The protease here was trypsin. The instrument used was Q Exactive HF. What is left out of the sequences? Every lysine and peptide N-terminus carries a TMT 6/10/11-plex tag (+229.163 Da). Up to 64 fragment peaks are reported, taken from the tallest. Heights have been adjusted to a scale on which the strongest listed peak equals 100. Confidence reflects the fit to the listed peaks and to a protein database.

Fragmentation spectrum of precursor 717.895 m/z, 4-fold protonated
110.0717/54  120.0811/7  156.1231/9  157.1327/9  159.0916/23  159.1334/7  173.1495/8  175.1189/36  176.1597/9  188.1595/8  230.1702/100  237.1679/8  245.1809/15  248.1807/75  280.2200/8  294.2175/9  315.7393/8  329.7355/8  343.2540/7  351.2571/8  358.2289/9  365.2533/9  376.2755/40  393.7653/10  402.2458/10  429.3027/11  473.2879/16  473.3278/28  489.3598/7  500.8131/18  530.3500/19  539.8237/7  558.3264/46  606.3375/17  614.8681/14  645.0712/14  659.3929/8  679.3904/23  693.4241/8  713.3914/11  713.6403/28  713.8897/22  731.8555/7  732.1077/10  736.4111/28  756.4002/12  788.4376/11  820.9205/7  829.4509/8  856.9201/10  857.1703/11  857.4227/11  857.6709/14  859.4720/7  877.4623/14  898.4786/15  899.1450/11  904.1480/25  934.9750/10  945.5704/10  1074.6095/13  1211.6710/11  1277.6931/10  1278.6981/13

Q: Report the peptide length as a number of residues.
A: It contains 19 residues.

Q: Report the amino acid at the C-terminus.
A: R (arginine).

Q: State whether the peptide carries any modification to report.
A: The answer is no.

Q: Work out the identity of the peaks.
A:
110.0717  imm. H
159.0916  imm. W
175.1189  y1+
230.1702  intact tag
294.2175  b1++
329.7355  b2++
365.2533  b3++
393.7653  b4++
402.2458  y3+
473.2879  y6++
500.8131  b6++
558.3264  b7++
606.3375  y8++
614.8681  b8++
679.3904  b9++
713.3914  parent-H2O++++
713.6403  parent-NH3++++
713.8897  parent-NH3++++ M+1
736.4111  b10++
756.4002  y10++
820.9205  y11++
829.4509  b11++
877.4623  y12++
934.9750  y13++
945.5704  y6+
1074.6095  y7+
1211.6710  y8+

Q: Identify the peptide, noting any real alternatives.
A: KAAGVDDLENWHEGKENIR
ID confidence: 0.99